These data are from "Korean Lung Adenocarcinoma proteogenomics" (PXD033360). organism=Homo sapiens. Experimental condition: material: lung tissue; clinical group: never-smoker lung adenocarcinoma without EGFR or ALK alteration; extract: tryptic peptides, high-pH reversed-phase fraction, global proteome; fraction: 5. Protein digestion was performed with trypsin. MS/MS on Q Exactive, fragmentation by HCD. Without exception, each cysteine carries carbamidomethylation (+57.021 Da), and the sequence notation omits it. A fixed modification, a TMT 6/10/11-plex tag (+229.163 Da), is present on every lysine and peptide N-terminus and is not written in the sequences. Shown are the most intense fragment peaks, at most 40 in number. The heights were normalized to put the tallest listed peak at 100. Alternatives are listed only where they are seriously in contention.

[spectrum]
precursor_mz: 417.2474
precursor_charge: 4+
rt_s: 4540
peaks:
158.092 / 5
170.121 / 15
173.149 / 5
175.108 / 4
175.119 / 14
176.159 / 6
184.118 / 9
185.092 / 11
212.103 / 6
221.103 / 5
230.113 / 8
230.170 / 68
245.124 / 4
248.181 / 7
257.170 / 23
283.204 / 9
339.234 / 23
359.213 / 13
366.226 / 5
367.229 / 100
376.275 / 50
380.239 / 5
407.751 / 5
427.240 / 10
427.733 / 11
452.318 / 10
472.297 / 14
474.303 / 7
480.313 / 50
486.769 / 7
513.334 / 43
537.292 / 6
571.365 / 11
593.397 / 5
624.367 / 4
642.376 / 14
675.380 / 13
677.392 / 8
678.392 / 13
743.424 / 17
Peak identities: [(184.118, "b1++"), (212.103, "TQ-H2O internal"), (230.113, "TQ internal"), (230.170, "cleaved tag"), (257.170, "y2++"), (339.234, "a1+"), (367.229, "b1+"), (376.275, "y1+"), (427.240, "y5-H2O++"), (427.733, "y5-NH3++"), (452.318, "a2+"), (480.313, "b2+"), (486.769, "y6++"), (513.334, "y2+"), (537.292, "y7++"), (593.397, "b3+"), (624.367, "y3-H2O+"), (642.376, "y3+"), (743.424, "y4+")]
Peptide: HLITTQTEHK
Conf.: confident
Lower-ranked matches: n/a
Formula: C68[13C]8H126N18[15N]2O21
Calculated monoisotopic mass: 1664.9615 Da
Precursor error: -0.6 ppm
Protein match: Cysteine desulfurase (NFS1, Q9Y697)
Residues: 148-157
Taxon: Homo sapiens